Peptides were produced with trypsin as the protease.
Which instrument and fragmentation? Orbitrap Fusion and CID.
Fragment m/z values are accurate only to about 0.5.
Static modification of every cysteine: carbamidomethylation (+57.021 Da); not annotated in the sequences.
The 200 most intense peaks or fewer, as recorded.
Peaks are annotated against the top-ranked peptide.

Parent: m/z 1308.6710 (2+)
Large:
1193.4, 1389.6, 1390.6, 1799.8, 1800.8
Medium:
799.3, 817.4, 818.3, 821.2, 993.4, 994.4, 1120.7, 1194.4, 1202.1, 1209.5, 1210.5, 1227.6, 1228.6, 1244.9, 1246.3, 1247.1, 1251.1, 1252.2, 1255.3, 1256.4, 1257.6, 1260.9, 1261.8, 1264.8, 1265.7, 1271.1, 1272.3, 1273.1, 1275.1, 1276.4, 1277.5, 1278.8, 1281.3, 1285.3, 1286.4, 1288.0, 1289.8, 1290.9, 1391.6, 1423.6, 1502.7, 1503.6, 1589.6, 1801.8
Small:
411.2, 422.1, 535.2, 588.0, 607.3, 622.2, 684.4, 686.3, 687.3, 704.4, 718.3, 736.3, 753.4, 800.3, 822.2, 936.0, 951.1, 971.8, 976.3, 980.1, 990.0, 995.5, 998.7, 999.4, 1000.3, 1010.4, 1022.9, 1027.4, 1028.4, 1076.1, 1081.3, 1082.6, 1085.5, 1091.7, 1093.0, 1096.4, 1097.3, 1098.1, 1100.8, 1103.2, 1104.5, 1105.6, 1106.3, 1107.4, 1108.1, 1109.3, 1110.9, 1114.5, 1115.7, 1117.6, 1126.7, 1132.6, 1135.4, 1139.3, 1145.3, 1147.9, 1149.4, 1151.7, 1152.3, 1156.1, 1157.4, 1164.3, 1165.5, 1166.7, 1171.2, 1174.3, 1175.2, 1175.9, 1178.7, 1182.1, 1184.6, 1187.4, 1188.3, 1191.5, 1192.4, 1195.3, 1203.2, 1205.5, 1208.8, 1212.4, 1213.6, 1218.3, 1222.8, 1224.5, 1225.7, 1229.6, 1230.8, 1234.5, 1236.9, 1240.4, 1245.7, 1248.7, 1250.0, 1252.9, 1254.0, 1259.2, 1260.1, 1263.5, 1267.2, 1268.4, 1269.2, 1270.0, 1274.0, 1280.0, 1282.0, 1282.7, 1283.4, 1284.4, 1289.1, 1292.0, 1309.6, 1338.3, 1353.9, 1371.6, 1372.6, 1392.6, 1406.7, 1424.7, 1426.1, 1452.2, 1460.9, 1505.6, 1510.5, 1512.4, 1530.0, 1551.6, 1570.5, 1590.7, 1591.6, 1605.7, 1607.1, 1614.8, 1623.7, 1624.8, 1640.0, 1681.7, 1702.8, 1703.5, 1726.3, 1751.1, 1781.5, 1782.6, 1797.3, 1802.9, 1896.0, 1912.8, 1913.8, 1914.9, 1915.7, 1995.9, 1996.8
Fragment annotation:
m/z 422.1: y3 +SCR
m/z 535.2: y4 +I
m/z 622.2: y5 +S
m/z 821.2: y7 +QA
m/z 993.4: y9 +GD
m/z 1106.3: y10 +L
m/z 1193.4: y11 +S
m/z 1389.6: y13 +PV
m/z 1502.7: y14 +L
m/z 1589.6: y15 +S
m/z 1702.8: y16 +L
m/z 1799.8: y17 +P
m/z 817.4: b7
m/z 1027.4: b9 +PL
m/z 1114.5: b10 +S
m/z 1227.6: b11 +L
m/z 1423.6: b13 +PV
m/z 1371.6: y13-H2O
m/z 1372.6: y13-NH3
m/z 799.3: b7-H2O
m/z 1010.4: b9-NH3
m/z 1096.4: b10-H2O
m/z 1209.5: b11-H2O
m/z 1406.7: b13-NH3
m/z 999.4: a9
m/z 818.3: b7 M+1
m/z 822.2: y7 M+1
m/z 994.4: y9 M+1
m/z 1028.4: b9 M+1
m/z 1097.3: b10-H2O M+1
m/z 1107.4: y10 M+1
m/z 1115.7: b10 M+1
m/z 1194.4: y11 M+1
m/z 1228.6: b11 M+1
m/z 1390.6: y13 M+1
m/z 1424.7: b13 M+1
m/z 1503.6: y14 M+1
m/z 1590.7: y15 M+1
m/z 1800.8: y17 M+1
Proposed sequence: [Dimethyl]-DVLMTQTPLSLPVSLGDQASISCR
Est. probability: 0.40
Measured neutral mass: 2615.327 Da